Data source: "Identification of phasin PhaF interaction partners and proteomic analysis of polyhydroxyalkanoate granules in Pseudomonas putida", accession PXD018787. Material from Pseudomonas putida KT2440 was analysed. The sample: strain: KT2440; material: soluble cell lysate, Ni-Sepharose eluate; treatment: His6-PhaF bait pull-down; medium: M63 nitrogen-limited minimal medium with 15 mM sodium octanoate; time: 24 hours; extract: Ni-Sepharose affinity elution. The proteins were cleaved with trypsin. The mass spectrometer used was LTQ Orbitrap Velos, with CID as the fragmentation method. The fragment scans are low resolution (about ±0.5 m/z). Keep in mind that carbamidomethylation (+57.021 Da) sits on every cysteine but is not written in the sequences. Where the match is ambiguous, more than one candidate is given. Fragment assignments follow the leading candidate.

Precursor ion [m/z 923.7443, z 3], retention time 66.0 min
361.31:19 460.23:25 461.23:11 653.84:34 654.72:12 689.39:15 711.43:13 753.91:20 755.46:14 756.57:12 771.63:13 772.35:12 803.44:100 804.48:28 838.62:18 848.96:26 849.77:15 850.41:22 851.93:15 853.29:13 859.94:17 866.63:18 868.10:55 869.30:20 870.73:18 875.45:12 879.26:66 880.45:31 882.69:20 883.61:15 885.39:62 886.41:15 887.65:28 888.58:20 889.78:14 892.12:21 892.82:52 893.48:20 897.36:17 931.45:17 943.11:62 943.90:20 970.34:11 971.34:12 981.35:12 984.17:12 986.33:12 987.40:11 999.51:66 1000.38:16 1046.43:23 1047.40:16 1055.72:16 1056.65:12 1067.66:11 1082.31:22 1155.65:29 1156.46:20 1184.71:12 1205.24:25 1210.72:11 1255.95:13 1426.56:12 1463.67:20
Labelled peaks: 361.31 y3+, 460.23 y4+, 803.44 y7+, 931.45 y8+, 1046.43 y9+, 653.84 y11++, 711.43 y12++, 848.96 y14++, 892.82 y15++, 943.11 y16++, 999.51 y17++, 1184.71 y21++, 772.35 b8+, 885.39 b9+, 986.33 b10+, 1463.67 b14+, 984.17 b18++, 1155.65 b21++, 1205.24 b22++, 689.39 y6-NH3+, 853.29 b16-H2O++, 804.48 y7+ M+1, 886.41 b9+ M+1, 1047.40 y9+ M+1
Candidate sequences:
#1 TDANAADLLTSDCDPYDQPFVVGER | 0.99
Formula: C117H177N31O45S
Calculated monoisotopic mass: 2768.2236 Da
Mass error: -4.5 ppm
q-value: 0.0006
From protein: Isocitrate lyase (aceA, Q88FI0)
Order not shown by the fragments: T1-N4, A5-L8, D12-C13, P15-Y16, P19-V21, G23-R25